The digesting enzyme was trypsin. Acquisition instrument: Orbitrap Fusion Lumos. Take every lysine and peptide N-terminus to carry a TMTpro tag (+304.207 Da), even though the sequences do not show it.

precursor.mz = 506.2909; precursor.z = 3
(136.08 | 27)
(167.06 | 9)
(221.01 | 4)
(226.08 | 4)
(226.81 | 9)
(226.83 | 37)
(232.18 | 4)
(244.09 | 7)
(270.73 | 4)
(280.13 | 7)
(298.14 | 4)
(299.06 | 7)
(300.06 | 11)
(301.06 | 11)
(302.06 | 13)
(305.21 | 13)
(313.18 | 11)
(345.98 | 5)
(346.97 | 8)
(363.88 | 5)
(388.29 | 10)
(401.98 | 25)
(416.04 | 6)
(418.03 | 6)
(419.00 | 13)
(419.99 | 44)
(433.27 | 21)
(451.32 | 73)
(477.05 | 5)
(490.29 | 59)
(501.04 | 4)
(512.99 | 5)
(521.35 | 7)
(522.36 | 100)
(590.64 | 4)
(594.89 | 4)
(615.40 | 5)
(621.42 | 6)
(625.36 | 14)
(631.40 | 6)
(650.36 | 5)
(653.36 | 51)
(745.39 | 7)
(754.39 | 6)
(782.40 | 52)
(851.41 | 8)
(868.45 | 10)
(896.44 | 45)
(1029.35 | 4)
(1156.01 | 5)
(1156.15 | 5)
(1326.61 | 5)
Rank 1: QGYENVAK
Probability: 0.99
Monoisotopic mass: 1515.8542 Da; Error: -2.2 ppm; Intensity explained: 59%; Cleavages seen: 7 of 7; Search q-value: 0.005; Precursor neutral mass: 1515.851 Da; Order not shown by the fragments: none
Assigned peaks:
mz,ion
136.08,imm(Y)
226.08,internal EN-H2O
244.09,internal EN
305.21,tag ion
433.27,b1
451.32,y1
490.29,b2
522.36,y2
621.42,y3
625.36,a3
653.36,b3
782.40,b4
868.45,a5
896.44,b5